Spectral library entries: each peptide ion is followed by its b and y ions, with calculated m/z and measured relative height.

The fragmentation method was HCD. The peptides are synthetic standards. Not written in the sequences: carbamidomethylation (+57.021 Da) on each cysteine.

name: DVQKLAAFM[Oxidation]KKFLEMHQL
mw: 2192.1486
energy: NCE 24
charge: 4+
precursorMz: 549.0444
moz: [132.102, 215.103, 260.160, 328.192, 343.161, 513.600, 574.974, 617.672, 645.339, 655.377, 660.358, 660.844, 688.025, 726.414, 734.378, 769.897]
height: [80, 41, 18, 11, 13, 13, 22, 49, 100, 35, 99, 33, 39, 21, 25, 26]
assignment: ["y1", "b2", "y2", "b6++", "b3", "y12+++", "y14+++", "y15+++", "b16+++", "b6", "y16+++", "y10++", "b17+++", "b7", "y11++", "y12++"]

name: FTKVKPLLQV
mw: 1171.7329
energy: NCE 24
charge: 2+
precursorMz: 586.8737
moz: [118.086, 246.145, 249.123, 359.229, 377.218, 462.816, 464.305, 476.287, 513.340, 528.334, 569.366, 604.382, 697.461, 701.434, 796.529, 814.519, 924.624, 927.603, 1025.672, 1055.661]
height: [5, 34, 21, 6, 11, 53, 5, 25, 20, 100, 35, 13, 21, 1, 28, 10, 23, 37, 1, 2]
assignment: ["y1", "y2", "b2", "y3", "b3", "y8++", "b8++", "b4", "y9++", "b9++", "y5", "b5", "y6", "b6", "y7", "b7", "y8", "b8", "y9", "b9"]

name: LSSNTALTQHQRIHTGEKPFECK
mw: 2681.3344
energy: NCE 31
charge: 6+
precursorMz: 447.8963
moz: [147.113, 201.123, 307.143, 340.657, 402.198, 404.705, 436.186, 497.737, 501.258, 503.246, 543.944, 548.261, 583.254, 589.630, 591.299, 632.316, 665.999, 673.332, 680.307, 703.693, 727.372, 808.402, 815.412, 883.941]
height: [70, 46, 78, 82, 21, 19, 17, 13, 18, 37, 15, 40, 42, 72, 12, 18, 55, 7, 100, 22, 12, 10, 10, 19]
assignment: ["y1", "b2", "y2", "y5++", "b4", "y6++", "y3", "y8++", "y12+++", "b5", "y13+++", "y9++", "y4", "y14+++", "b11++", "y15+++", "y16+++", "y11++", "y5", "y17+++", "y18+++", "y6", "y13++", "y14++"]

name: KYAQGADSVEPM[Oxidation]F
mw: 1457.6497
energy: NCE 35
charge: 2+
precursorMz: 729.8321
moz: [166.086, 292.166, 313.122, 363.203, 410.174, 491.261, 548.283, 619.320, 734.347, 821.379, 920.447, 1049.490]
height: [4, 2, 38, 4, 100, 3, 2, 5, 9, 8, 9, 21]
assignment: ["y1", "b2", "y2", "b3", "y3", "b4", "b5", "b6", "b7", "b8", "b9", "b10"]

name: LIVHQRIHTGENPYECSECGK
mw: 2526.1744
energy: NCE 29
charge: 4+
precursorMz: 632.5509
moz: [147.113, 204.134, 227.175, 364.165, 370.639, 435.160, 466.925, 493.208, 499.276, 565.218, 580.240, 596.644, 642.862, 699.884, 740.270, 748.410, 805.371, 829.942, 869.313, 894.463]
height: [2, 2, 2, 7, 2, 1, 11, 3, 1, 5, 9, 1, 4, 100, 18, 3, 1, 3, 23, 4]
assignment: ["y1", "y2", "b2", "y3", "y6++", "y7++", "b12+++", "y4", "b13+++", "y9++", "y5", "b15+++", "b11++", "b12++", "y6", "b13++", "y20+++", "b14++", "y7", "b15++"]

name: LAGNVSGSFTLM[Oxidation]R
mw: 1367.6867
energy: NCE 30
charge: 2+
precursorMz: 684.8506
moz: [175.119, 185.128, 242.150, 322.154, 356.193, 435.238, 455.261, 457.724, 507.258, 536.286, 542.293, 564.279, 592.790, 599.315, 628.309, 683.354, 770.387, 827.408, 833.415, 914.440, 934.463, 1013.508, 1127.551, 1184.573, 1255.610]
height: [7, 25, 8, 4, 22, 5, 14, 1, 3, 10, 2, 1, 1, 1, 2, 11, 9, 40, 2, 100, 1, 17, 3, 14, 3]
assignment: ["y1", "b2", "b3", "y2", "b4", "y3", "b5", "y8++", "y9++", "y4", "b6", "y10++", "y11++", "b7", "y12++", "y5", "y6", "y7", "b9", "y8", "b10", "y9", "y10", "y11", "y12"]

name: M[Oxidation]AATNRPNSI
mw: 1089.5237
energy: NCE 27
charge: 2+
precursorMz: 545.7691
moz: [132.102, 219.080, 290.117, 331.158, 333.177, 391.165, 401.214, 430.230, 436.706, 480.222, 586.331, 661.309, 700.374, 801.421, 872.458, 943.496, 959.436]
height: [4, 75, 43, 2, 1, 7, 2, 16, 6, 17, 11, 13, 32, 96, 100, 23, 4]
assignment: ["y1", "b2", "b3", "b6++", "y3", "b4", "y7++", "y4", "b8++", "b9++", "y5", "b6", "y6", "y7", "y8", "y9", "b9"]

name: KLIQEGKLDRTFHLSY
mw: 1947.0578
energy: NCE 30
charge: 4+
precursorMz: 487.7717
moz: [182.081, 242.186, 269.113, 355.270, 382.197, 446.238, 513.303, 522.963, 531.939, 560.658, 569.634, 576.296, 589.669, 607.328, 612.372, 640.343, 668.854, 715.412, 733.375, 783.941, 797.405, 853.947]
height: [80, 4, 65, 6, 5, 16, 3, 100, 4, 31, 26, 13, 48, 32, 5, 4, 8, 6, 9, 49, 17, 2]
assignment: ["y1", "b2", "y2", "b3", "y3", "y11+++", "b9++", "b13+++", "y13+++", "b14+++", "y14+++", "y9++", "b15+++", "y15+++", "b5", "y10++", "y11++", "b12++", "y12++", "b13++", "y13++", "y14++"]

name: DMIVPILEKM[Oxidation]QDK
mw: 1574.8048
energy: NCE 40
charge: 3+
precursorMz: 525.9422
moz: [147.113, 247.075, 262.140, 360.159, 390.198, 454.231, 510.773, 537.234, 559.300, 608.834, 665.329, 794.371, 907.455, 1020.539, 1117.592]
height: [100, 73, 11, 14, 10, 12, 13, 24, 98, 9, 22, 28, 68, 12, 18]
assignment: ["y1", "b2", "y2", "b3", "y3", "y7++", "y8++", "y4", "y9++", "y10++", "y5", "y6", "y7", "y8", "y9"]

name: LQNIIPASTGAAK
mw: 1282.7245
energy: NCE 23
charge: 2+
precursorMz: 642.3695
moz: [147.113, 218.150, 242.150, 289.187, 346.208, 351.693, 356.193, 408.235, 447.256, 469.277, 534.288, 582.361, 585.828, 605.325, 679.414, 702.378, 815.462, 928.546, 1042.589]
height: [1, 1, 37, 1, 1, 1, 25, 1, 1, 37, 1, 22, 5, 1, 1, 100, 43, 9, 41]
assignment: ["y1", "y2", "b2", "y3", "y4", "y8++", "b3", "y9++", "y5", "b4", "y6", "b5", "y12++", "y7", "b6", "y8", "y9", "y10", "y11"]